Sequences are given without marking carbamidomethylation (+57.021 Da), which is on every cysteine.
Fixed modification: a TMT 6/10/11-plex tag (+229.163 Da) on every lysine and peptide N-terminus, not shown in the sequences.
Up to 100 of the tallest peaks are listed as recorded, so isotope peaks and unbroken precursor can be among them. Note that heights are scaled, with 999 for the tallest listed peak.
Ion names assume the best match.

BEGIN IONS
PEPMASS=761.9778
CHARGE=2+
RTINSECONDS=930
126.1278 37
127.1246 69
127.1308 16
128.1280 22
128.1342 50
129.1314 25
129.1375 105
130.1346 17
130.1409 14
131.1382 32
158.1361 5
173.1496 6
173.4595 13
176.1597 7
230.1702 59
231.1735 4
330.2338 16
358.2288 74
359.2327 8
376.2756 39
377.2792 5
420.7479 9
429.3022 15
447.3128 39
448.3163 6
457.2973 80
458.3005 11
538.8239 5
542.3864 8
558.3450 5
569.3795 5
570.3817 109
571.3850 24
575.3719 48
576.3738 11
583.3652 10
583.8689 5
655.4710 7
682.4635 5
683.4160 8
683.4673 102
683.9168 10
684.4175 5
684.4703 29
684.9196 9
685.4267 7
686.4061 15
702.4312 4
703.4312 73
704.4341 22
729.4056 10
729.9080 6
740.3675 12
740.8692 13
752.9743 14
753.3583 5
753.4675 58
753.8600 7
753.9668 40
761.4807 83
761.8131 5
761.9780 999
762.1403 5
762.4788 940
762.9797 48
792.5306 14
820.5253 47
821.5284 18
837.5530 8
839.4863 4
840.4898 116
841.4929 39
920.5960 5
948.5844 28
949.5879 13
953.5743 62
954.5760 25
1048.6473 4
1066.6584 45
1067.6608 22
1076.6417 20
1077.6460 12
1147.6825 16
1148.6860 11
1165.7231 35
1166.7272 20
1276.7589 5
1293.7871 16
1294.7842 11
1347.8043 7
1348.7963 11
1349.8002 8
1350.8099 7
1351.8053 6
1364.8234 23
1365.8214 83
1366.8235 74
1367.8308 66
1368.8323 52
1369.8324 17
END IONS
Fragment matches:
p 2+ 761.98
p 2+ isotope 762.48
y5 840.49
b3 570.38
reporter ion 129.14
b4 683.47
b2 457.30
b1 358.23
y4 703.43
reporter ion 127.12
y6 953.57
whole tag 230.17
p-NH3 2+ 753.47
reporter ion 128.13
y3 575.37
p 2+ 2nd isotope 762.98
b5 820.53
y7 1066.66
p-NH3 2+ isotope 753.97
y5 isotope 841.49
y1 376.28
y2 447.31
reporter ion 126.13
y8 1165.72
reporter ion 131.14
b4 isotope 684.47
b6 948.58
y6 isotope 954.58
reporter ion 129.13
b3 isotope 571.39
reporter ion 128.13
y4 isotope 704.43
y7 isotope 1067.66
b7 1076.64
y8 isotope 1166.73
b5 isotope 821.53
reporter ion 130.13
b8 1147.68
reporter ion 127.13
a1 330.23
a2 429.30
y4-NH3 686.41
p-H2O 2+ 752.97
reporter ion 130.14
a5 792.53
b6 isotope 949.59
b7 isotope 1077.65
b2 isotope 458.30
y3 isotope 576.37
b8 isotope 1148.69
y8 2+ 583.37
y5 2+ 420.75
a3 542.39
b1 isotope 359.23
a4 655.47
y2 isotope 448.32
y8 2+ isotope 583.87
y3-NH3 558.35
y1 isotope 377.28
b7 2+ 538.82
a7 1048.65
whole tag isotope 231.17
First choice: QVLLHQQAK (99%)
Modified residues: only the fixed ones
Molecular formula: C63[13C]8H121N17[15N]2O17
Calculated mass: 1521.9397 Da
Explained intensity: 86%
Bonds covered: 8 of 8
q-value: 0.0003
Protein match: Lactotransferrin (LTF, P02788)
Protein positions: 630-638
Species: Homo sapiens
Observed mass: 1521.941 Da

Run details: The sample derives from Homo sapiens. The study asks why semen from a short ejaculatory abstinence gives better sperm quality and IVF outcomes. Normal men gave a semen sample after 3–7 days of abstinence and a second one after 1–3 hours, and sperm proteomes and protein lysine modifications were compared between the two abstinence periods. Recorded for this sample: material: sperm from semen; clinical group: normal. enzyme=trypsin. Instrument: Orbitrap Fusion, HCD.